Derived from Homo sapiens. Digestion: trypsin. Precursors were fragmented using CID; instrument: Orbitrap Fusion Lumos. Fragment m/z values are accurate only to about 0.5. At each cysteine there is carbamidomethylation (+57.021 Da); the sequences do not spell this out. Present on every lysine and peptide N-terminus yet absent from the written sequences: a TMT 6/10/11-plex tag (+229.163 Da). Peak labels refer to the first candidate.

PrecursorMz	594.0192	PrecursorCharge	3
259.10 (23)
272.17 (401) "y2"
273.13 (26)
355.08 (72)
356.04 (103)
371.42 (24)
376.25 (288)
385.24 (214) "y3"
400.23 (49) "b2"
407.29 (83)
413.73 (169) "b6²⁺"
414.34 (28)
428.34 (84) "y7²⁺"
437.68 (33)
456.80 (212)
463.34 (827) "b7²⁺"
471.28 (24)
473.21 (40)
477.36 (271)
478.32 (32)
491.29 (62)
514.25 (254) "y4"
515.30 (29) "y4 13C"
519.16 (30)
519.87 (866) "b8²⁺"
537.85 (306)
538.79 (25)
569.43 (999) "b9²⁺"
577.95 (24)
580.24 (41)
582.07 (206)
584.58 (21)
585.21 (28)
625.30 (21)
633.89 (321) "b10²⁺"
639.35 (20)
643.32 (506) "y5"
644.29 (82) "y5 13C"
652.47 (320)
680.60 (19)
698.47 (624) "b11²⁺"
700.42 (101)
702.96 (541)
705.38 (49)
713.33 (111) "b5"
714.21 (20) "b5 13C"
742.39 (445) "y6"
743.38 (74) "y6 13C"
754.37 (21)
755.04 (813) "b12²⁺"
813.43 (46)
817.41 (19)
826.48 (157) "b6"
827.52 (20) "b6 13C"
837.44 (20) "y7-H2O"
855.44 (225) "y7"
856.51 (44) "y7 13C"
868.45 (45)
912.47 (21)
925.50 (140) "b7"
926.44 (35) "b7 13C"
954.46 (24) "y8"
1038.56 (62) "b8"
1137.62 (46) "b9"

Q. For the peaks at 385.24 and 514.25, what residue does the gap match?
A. The interval measures 129.01 and matches glutamate (E), residue mass 129.04.

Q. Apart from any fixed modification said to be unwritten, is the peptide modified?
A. No, none to report.

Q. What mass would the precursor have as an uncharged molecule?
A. From (m/z − 1.00728) × 3 we get 1779.036 Da.

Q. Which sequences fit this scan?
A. {"AVPSELVLVEEIPR": "near certain, 99%"}

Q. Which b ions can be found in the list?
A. b2, b5, b6, b7, b8, b9, b10, b11 and b12.

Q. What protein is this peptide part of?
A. Malonate--CoA ligase ACSF3, mitochondrial (ACSF3, Q4G176), residues 545 to 558.

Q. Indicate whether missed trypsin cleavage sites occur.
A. Zero.

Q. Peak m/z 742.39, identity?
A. Peak at m/z 742.39, assigned y6: the last 6 residues (VEEIPR), charge 1+.